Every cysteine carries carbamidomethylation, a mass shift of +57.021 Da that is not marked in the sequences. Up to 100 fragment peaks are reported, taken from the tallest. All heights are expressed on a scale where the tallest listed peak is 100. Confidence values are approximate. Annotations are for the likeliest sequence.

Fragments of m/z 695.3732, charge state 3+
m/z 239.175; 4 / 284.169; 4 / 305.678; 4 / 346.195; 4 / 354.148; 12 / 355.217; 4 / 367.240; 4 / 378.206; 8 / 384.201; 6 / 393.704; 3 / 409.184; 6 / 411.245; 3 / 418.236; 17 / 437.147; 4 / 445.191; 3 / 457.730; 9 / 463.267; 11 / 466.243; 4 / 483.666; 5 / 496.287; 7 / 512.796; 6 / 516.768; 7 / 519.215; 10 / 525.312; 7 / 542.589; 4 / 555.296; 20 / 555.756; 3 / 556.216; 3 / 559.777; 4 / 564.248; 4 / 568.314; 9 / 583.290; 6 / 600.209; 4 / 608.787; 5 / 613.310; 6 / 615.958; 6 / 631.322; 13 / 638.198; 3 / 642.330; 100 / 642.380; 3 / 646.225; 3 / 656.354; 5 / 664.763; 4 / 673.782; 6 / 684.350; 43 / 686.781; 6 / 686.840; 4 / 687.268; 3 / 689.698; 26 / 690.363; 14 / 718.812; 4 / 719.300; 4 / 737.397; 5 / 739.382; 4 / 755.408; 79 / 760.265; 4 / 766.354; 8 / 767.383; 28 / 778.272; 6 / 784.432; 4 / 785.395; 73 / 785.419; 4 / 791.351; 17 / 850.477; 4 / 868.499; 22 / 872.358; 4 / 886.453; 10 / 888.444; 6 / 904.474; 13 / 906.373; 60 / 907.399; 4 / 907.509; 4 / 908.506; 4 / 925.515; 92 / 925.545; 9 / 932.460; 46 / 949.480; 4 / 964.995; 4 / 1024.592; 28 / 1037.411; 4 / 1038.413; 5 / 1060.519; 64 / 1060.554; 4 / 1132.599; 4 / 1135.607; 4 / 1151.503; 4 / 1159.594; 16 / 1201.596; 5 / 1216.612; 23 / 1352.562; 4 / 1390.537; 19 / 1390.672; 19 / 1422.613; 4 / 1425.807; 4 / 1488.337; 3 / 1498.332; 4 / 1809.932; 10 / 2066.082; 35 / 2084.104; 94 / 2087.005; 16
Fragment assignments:
mz,ion
418.236,y4
555.296,y5
642.330,y6
755.408,y7
378.206,y7++
868.499,y8
925.515,y9
463.267,y9++
1024.592,y10
512.796,y10++
367.240,b3
496.287,b4
684.350,b6
785.395,b7
932.460,b8
1060.519,b9
1159.594,b10
1216.612,b11
737.397,y7-H2O
850.477,y8-H2O
907.509,y9-H2O
908.506,y9-NH3
1135.607,y11-NH3
568.314,y11-NH3++
767.383,b7-H2O
384.201,b7-H2O++
457.730,b8-H2O++
656.354,b12-H2O++
689.698,parent-NH3+++
2084.104,parent
Suggested sequence: RPLEGMTFQVGILSHSGVR, probability 99%
Modifications: none | Chemical formula: C91H150N28O26S | Calculated monoisotopic mass: 2083.0997 Da | Error: -0.9 ppm | Backbone bonds with an ion: 12 of 18 | Measured neutral mass: 2083.098 Da

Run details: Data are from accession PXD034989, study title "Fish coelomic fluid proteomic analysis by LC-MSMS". Enzymatic digestion was performed using trypsin. Spectrometer: timsTOF Pro.